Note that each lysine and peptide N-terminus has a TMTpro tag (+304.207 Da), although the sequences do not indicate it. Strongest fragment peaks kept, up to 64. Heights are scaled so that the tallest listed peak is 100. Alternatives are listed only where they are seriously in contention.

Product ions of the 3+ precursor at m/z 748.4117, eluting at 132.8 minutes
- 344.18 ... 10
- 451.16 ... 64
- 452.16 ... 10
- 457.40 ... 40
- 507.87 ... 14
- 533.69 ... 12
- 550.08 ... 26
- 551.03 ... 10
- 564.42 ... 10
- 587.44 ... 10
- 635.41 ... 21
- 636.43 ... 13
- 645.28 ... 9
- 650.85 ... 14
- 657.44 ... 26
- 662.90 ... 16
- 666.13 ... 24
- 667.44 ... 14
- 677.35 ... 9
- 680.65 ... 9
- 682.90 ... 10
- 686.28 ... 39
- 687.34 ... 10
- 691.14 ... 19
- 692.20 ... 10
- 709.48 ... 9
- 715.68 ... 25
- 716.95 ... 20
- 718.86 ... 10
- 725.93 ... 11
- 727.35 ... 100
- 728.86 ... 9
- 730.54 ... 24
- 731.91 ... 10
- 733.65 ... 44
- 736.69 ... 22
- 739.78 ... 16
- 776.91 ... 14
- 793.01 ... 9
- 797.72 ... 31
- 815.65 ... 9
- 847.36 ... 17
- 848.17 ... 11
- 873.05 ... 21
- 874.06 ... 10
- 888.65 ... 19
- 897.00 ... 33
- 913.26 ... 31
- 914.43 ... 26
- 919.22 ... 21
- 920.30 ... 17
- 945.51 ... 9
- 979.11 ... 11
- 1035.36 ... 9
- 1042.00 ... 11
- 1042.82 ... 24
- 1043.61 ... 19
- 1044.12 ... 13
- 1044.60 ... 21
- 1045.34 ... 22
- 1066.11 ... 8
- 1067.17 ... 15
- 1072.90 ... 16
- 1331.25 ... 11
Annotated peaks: 451.16 y1; 550.08 y2; 344.18 y3(2+); 913.26 y5; 457.40 y5(2+); 662.90 y8(2+); 727.35 y9(2+); 776.91 y10(2+); 691.14 b4; 919.22 b6; 533.69 b7(2+); 666.13 b9(2+); 847.36 b12(2+); 897.00 b13(2+); 452.16 y1+i; 551.03 y2+i; 692.20 b4+i
Putative peptide: GITDVEFYTPEHVK (prob. 0.99)
PTMs: only the fixed ones | Chemical formula: C91[13C]14H161N19[15N]4O30 | Theoretical neutral mass: 2242.2131 Da | Error: +0.1 ppm | Intensity explained: 38% | Cleavages seen: 8 of 13 | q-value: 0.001 | Observed mass: 2242.213 Da | Order taken from the database: G1-D4, Y8-T9, P10-E11

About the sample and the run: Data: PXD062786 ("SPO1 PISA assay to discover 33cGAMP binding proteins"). The sample was sourced from Bacillus phage SPO1. The sample: material: phage-infected cell lysate; extract: soluble protein after heat treatment (PISA); multiplexed conditions: buffer control, 3′3′-cGAMP 200 µM, 3′3′-cGG 200 µM; heat gradient 48–58 °C. Enzyme: trypsin. Mass spectrometer: Orbitrap Eclipse. Fragmentation method: CID. Fragments were measured at unit resolution, so match them within 0.5 m/z.